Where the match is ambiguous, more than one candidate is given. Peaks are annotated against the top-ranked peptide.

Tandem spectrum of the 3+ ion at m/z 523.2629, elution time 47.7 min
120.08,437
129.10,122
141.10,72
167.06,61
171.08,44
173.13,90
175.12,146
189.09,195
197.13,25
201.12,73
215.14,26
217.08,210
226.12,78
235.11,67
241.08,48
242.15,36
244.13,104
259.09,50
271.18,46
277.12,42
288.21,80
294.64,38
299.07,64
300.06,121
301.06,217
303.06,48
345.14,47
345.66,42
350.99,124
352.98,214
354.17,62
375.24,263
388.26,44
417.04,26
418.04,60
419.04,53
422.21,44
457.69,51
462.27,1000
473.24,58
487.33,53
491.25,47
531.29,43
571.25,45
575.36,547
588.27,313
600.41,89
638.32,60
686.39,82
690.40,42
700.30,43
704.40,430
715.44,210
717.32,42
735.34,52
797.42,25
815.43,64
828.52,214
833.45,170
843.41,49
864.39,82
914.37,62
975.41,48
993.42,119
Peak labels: 120.08 [immonium F]; 173.13 [internal LS-CO]; 175.12 [y1]; 201.12 [internal LS]; 226.12 [b2-H2O]; 241.08 [internal EE-H2O]; 244.13 [b2]; 259.09 [internal EE]; 271.18 [y2-NH3]; 277.12 [internal FE]; 288.21 [y2]; 294.64 [b5 2+]; 345.14 [internal TQD]; 375.24 [y3]; 462.27 [y4]; 473.24 [b4]; 571.25 [b5-NH3]; 575.36 [y5]; 588.27 [b5]; 686.39 [y6-H2O]; 704.40 [y6]; 717.32 [b6-H2O]; 735.34 [b6]; 815.43 [y7-H2O]; 833.45 [y7]; 864.39 [b7]; 975.41 [b8-H2O]; 993.42 [b8]
Sequences that fit: {"N[+0.9840]KTQDFEELSSIR": "probable, 90%", "NKTQ[+0.9840]DFEELSSIR": "unlikely, 5%"}
The fragments leave the site open.
Elemental formula: C66H106N18O26; Organism: Homo sapiens

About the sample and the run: Source species: Homo sapiens. For digestion, trypsin was used. Method used for fragmentation: HCD.